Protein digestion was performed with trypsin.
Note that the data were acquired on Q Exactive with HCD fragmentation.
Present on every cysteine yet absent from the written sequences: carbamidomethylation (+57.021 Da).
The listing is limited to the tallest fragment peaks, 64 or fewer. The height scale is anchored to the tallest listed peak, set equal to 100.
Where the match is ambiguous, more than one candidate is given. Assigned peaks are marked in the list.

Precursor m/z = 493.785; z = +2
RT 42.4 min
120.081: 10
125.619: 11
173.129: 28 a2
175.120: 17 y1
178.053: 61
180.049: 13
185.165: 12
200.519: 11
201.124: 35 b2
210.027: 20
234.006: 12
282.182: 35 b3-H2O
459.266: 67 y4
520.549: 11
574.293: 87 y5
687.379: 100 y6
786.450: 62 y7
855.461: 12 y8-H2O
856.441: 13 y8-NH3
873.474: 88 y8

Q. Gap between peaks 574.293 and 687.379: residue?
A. Gap 113.086: leucine or isoleucine (L/I), residue mass 113.084.

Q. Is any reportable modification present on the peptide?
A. None to report.

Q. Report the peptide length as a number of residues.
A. Peptide length = 9 residues.

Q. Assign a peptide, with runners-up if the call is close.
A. LSVLDNGIR (99%)

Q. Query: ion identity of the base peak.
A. m/z 687.379 is y6: the last 6 residues (LDNGIR), charge 1+.

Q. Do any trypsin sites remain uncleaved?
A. No site was missed.